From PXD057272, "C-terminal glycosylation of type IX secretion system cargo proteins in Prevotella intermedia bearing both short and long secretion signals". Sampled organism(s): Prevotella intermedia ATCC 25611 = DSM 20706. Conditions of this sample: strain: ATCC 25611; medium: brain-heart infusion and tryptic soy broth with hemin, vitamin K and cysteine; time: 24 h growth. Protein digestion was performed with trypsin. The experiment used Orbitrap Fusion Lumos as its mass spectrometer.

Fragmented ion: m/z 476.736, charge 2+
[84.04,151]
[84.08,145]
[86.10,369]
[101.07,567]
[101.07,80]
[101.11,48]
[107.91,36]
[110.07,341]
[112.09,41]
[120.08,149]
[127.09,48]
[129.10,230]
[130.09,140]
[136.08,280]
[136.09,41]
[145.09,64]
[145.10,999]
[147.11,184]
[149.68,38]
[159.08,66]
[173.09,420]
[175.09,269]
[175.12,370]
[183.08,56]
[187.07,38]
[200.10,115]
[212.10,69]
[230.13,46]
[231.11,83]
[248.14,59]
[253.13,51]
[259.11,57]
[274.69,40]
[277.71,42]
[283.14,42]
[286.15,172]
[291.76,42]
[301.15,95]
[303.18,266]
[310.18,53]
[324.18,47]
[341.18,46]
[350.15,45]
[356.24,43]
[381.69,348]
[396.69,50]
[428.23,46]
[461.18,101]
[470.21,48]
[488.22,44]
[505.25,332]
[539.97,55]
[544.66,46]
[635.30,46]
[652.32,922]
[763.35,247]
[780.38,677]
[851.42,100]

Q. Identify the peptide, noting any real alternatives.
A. TAQFW(ox)QR (confidence 90%)

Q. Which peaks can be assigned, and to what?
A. a2 at 145.10; y4 at 652.32; y5 at 780.38; imm Q at 101.07; b2 at 173.09; y1 at 175.12; y3 at 505.25; y2 at 303.18; y5-NH3 at 763.35; y2-NH3 at 286.15; imm Q-NH3 at 84.04; imm F at 120.08; int AQ at 200.10; y6 at 851.42; b3 at 301.15; y4-NH3 at 635.30; int FW(ox) at 350.15; y3-NH3 at 488.22; b3-H2O at 283.14; imm R-NH3 at 112.09

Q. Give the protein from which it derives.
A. Cytochrome ubiquinol oxidase subunit I (CTM59_07860, A0A2M8TJE8), residues 59 to 65; it is shared, with other genes numbering 13.

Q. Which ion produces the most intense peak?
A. That peak, m/z 145.10, is a2: the first 2 residues (TA), charge 1+, minus CO.

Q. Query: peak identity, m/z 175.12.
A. What appears at m/z 175.12 is y1, namely the last residue (R), charge 1+.

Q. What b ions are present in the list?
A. b2 and b3.